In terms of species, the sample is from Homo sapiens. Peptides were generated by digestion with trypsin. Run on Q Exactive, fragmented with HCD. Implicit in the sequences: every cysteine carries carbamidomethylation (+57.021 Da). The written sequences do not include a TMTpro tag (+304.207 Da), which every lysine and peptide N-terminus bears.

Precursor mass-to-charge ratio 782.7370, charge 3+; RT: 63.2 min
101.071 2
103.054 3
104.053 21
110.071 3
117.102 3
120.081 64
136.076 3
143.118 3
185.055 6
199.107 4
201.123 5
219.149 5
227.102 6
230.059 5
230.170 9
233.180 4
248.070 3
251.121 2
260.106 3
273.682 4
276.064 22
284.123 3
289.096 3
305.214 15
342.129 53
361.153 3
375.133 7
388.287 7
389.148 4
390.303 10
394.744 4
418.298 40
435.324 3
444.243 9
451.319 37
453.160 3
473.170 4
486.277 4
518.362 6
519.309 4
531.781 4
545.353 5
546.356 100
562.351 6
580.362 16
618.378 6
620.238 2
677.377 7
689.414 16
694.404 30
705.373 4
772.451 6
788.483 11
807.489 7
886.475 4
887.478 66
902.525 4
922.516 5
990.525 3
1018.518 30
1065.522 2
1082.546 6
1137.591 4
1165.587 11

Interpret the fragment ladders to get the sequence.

The precursor ion (m/z 782.7370, charge 3+) has a neutral mass of 2345.189 Da.

y series, C-terminal residue first, counted from water plus a proton (19.018):
y1 451.319: +432.301 = K(+304.21)
y2 580.362: +129.043 = E
y3 694.404: +114.042 = N
y4 807.489: +113.085 = L/I
y5 922.516: +115.027 = D
y6 1082.546: +160.030 = C(+57.02)
MH+ exceeds the last y ion by 1263.65, corresponding to residues not identified by this step

b ladder, read from the N-terminal end, beginning with a proton (1.007):
b1 418.298: +417.291 = L/I with the terminal +304.21
b2 546.356: +128.058 = Q
b4 772.451: +226.095 = a gap that fits E + P (order open)
b5 887.478: +115.027 = D
b6 1018.518: +131.040 = M
b7 1165.587: +147.069 = F

From b 1165.587, y 1082.546 and the neutral mass: 99.07 = V

Partial sequence: LQ<gap 226.095>DMFVCDLNEK. L stands for leucine or isoleucine, which have the same mass.

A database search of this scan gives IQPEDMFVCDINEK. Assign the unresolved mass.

- PE: calculated 226.095, observed 226.095
Peptide mass: 2345.189 Da (calculated).

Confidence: 0.99
Assignments:
* 546.36 = b2
* 887.48 = b5
* 120.08 = imm F
* 342.13 = internal PED
* 418.30 = b1
* 451.32 = y1
* 694.40 = y3
* 1018.52 = b6
* 276.06 = internal CD
* 104.05 = imm M
* 580.36 = y2
* 305.21 = intact tag
* 1165.59 = b7
* 390.30 = a1
* 807.49 = y4
* 375.13 = internal VCD
* 677.38 = y3-NH3
* 227.10 = internal PE
* 772.45 = b4
* 562.35 = y2-H2O
* 1082.55 = y6
* 518.36 = a2
* 922.52 = y5
* 389.15 = internal CDI
* 473.17 = internal PEDM
* 1137.59 = a7
* 199.11 = internal PE-CO
* 248.07 = internal CD-CO
* 260.11 = internal VC
* 990.53 = a6
* 620.24 = internal PEDMF
* 101.07 = imm Q
* 1065.52 = y6-NH3